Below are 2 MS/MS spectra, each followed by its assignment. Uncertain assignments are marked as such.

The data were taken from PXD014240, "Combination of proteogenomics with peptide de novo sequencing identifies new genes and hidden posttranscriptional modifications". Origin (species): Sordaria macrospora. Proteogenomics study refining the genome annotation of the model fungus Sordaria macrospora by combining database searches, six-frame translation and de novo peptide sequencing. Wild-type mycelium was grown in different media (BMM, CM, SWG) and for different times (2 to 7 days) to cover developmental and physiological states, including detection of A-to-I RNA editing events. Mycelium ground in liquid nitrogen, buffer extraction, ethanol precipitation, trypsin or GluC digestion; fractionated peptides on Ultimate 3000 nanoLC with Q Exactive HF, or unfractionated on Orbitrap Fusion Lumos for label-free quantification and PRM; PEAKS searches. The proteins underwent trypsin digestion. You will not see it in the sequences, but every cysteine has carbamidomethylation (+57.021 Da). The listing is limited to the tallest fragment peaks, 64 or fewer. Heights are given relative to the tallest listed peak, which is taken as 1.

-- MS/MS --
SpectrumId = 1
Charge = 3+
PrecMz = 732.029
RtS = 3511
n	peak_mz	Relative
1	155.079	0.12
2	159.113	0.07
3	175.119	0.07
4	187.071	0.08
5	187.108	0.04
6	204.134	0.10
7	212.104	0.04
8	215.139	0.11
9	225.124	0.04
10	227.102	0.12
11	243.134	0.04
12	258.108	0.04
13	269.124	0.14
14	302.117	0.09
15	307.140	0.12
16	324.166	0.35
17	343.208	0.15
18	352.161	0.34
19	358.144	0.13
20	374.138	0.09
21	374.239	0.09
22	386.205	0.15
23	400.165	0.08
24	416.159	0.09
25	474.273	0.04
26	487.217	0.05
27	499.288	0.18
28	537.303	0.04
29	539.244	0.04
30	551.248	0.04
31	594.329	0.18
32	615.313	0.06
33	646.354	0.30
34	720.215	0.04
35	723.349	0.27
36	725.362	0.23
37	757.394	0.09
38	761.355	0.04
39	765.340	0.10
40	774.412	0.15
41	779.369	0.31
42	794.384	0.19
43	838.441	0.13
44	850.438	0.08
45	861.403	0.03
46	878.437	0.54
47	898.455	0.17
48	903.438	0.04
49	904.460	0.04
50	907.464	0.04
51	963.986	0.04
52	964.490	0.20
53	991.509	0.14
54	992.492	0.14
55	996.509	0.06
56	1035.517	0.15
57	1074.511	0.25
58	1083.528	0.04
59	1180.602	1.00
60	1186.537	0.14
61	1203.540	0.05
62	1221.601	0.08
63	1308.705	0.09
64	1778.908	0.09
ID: GGPGM(ox)PEMLKPSSAIMGYGLGK
Conf.: 80%
Other candidates: GGPGMPEM(ox)LKPSSAIMGYGLGK - 20%
Assignments for the first candidate:
159.113,y_3++
187.108,y_2-NH3
204.134,y_2
212.104,b_3
269.124,b_4
302.117,PGM(ox) internal
352.161,b_5-CH4SO
358.144,PEM internal
374.138,M(ox)PE internal
374.239,y_4
416.159,b_5
537.303,y_5
594.329,y_6
725.362,y_7
838.441,y_8
996.509,y_10
1180.602,y_12
1308.705,y_13
1778.908,y_17

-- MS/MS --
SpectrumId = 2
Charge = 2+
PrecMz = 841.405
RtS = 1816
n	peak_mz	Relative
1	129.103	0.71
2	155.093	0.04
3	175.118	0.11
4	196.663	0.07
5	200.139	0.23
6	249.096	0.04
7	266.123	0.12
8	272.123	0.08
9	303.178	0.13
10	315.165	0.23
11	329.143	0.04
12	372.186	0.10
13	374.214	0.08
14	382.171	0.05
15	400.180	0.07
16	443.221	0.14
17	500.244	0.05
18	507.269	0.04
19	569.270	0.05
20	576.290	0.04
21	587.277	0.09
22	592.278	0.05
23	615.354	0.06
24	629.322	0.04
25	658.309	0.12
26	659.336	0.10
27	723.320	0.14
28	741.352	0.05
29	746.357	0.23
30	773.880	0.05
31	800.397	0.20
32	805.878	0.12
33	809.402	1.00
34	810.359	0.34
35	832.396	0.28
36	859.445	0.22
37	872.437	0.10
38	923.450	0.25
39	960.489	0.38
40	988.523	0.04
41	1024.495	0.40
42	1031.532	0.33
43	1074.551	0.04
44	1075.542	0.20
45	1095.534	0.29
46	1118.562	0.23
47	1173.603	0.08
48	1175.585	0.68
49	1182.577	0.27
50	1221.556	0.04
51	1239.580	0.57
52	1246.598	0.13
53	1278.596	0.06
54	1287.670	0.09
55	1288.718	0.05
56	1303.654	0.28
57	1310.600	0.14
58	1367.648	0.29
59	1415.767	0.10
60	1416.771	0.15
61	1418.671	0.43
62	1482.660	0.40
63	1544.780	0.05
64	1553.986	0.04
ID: AKDGAGSATLSM(ox)AMAGAR
Conf.: 70%
Other candidates: AKDGAGSATLSMAM(ox)AGAR - 25%
Assignments for the first candidate:
175.118,y_1
200.139,b_2
303.178,y_3
315.165,b_3
372.186,b_4
374.214,y_4
443.221,b_5
500.244,b_6
569.270,b_7-H2O
576.290,y_6
587.277,b_7
658.309,b_8
723.320,y_7
741.352,b_9-H2O
746.357,y_8-CH4SO
773.880,y_17-CH4SO++
805.878,y_17++
809.402,parent-CH4SO++
810.359,y_8
832.396,parent-H2O++
859.445,y_9-CH4SO
872.437,b_10
923.450,y_9
960.489,y_10-CH4SO
1024.495,y_10
1031.532,y_11-CH4SO
1095.534,y_11
1118.562,y_12-CH4SO
1175.585,y_13-CH4SO
1182.577,y_12
1221.556,y_13-H2O
1239.580,y_13
1310.600,y_14
1367.648,y_15
1418.671,y_16-CH4SO
1482.660,y_16